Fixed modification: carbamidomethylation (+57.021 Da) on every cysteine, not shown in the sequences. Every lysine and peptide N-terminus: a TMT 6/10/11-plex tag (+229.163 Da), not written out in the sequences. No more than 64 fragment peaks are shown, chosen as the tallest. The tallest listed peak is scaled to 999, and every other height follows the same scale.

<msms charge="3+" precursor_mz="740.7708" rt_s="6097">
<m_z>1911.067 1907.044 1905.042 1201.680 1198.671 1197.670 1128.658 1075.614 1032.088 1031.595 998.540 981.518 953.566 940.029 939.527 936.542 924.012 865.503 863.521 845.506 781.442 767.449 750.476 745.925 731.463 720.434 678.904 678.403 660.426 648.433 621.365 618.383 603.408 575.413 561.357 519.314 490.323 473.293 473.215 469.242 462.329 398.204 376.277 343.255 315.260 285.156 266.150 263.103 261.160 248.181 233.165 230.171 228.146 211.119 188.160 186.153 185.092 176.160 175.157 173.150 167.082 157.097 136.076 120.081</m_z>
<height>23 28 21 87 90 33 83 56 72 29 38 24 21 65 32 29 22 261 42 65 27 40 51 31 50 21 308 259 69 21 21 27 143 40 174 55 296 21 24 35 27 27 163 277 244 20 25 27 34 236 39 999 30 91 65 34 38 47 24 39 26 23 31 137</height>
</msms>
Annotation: y1 +K = 376.277; y3 +AN = 561.357; y4 +V = 660.426; y5 +A = 731.463; y6 +N = 845.506; y9 +PSV = 1128.658; y11²⁺ +AR = 678.403; y15²⁺ = 939.527; b1 +I = 343.255; b2 +F = 490.323; b3 +I = 603.408; b4 +F = 750.476; b5 +D = 865.503; b6 +A = 936.542; y2-NH3 = 473.293; b7-NH3 = 1075.614; a1 = 315.260; a2 = 462.329; a3 = 575.413; PS-CO internal = 157.097; PS-H2O internal = 167.082; PS internal = 185.092; AR internal = 228.146; FI-CO internal = 233.165; FI internal = 261.160; FD internal = 263.103; VNA internal = 285.156; PSVN internal = 398.204; PSVNA internal = 469.242; imm F = 120.081; intact tag = 230.171; y11²⁺ 13C = 678.904; y15²⁺ 13C = 940.029
Match: IFIFDARPSVNAVANK
Probability: 99%
Calculated mass: 2219.2832 Da | Error: +3.3 ppm | Share of listed intensity explained: 75% | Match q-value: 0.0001 | Protein: Phosphatidylinositol-3,5-bisphosphate 3-phosphatase MTMR2 (Mtmr2, Q9Z2D1) | Position in protein: 316-331 | Organism: Mus musculus

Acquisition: Sample origin: Mus musculus. Conditions of this sample: material: spinal cord, Triton X-100 insoluble fraction; extract: 0.5% Triton X-100 insoluble fraction. For digestion, trypsin was used. Mass spectrometer used: Orbitrap Fusion Lumos.